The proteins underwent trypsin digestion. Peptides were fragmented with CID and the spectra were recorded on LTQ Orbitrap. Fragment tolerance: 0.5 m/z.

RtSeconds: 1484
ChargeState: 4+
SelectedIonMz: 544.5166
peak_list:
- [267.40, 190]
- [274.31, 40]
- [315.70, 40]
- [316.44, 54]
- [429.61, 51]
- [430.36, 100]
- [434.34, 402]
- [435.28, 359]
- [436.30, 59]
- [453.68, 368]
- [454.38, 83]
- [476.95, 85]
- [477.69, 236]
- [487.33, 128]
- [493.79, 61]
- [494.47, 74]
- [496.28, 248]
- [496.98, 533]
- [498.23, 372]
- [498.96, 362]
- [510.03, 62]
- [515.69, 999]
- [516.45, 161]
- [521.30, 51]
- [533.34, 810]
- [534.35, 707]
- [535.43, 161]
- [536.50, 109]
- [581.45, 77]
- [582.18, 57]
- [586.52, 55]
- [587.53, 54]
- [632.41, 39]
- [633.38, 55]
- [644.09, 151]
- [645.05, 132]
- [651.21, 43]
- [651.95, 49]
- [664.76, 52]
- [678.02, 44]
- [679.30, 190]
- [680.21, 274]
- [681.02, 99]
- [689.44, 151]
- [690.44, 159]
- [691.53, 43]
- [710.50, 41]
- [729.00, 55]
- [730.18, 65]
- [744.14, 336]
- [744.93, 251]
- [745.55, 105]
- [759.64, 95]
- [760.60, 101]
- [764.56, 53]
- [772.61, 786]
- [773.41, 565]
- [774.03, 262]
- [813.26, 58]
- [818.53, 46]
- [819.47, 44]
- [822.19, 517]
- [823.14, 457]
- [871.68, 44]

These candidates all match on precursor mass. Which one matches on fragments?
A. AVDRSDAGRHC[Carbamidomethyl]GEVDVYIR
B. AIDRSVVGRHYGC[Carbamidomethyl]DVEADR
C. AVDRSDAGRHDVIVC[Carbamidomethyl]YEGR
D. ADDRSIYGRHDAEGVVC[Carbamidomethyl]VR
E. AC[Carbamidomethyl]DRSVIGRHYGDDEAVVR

D - ADDRSIYGRHDAEGVVC[Carbamidomethyl]VR. Matched b and y ion counts: 6 for A, 3 for B, 5 for C, 22 for D and 5 for E.

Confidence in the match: very strong, 99%
Assignments:
267.40	y4++
274.31	y2
434.34	y3
533.34	y4
586.52	b10++
632.41	y5
644.09	b11++
678.02	y12++
679.30	b12++
689.44	y6
744.14	b13++
759.64	y13++
772.61	b14++
818.53	y7
822.19	b15++